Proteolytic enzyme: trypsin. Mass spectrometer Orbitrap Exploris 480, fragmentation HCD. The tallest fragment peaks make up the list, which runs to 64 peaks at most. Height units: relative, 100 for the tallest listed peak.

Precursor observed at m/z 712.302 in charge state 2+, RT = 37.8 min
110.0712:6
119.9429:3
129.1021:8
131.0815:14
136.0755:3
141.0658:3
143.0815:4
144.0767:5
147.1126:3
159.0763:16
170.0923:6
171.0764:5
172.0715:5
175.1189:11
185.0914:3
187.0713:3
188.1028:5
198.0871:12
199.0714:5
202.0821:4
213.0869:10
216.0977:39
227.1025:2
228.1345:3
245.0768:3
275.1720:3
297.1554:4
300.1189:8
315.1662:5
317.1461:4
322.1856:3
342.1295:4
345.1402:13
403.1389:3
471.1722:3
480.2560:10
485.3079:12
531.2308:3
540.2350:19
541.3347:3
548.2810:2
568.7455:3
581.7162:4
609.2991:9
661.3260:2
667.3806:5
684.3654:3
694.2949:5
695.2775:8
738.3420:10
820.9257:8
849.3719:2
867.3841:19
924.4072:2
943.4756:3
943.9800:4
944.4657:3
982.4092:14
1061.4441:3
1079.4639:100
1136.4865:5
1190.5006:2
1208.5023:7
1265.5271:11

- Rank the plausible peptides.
  1. (cam)-TGEPDEEEGTFR, 0.85

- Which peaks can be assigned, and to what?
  [(131.0815, "a1"), (159.0763, "b1"), (175.1189, "y1"), (185.0914, "internal-PD-28"), (187.0713, "internal-GE"), (188.1028, "a2"), (198.0871, "b2-18"), (213.0869, "internal-PD"), (216.0977, "b2"), (227.1025, "internal-EP"), (245.0768, "internal-DE"), (317.1461, "a3"), (322.1856, "y2"), (342.1295, "internal-EPD"), (345.1402, "b3"), (471.1722, "internal-EPDE"), (480.2560, "y4"), (531.2308, "y9-18^2"), (540.2350, "y9^2"), (609.2991, "y5"), (738.3420, "y6"), (849.3719, "y7-18"), (867.3841, "y7"), (982.4092, "y8"), (1061.4441, "y9-18"), (1079.4639, "y9"), (1190.5006, "y10-18"), (1208.5023, "y10"), (1265.5271, "y11")]

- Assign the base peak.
  The annotation at m/z 1079.4639 is y9, which stands for the last 9 residues (PDEEEGTFR), charge 1+.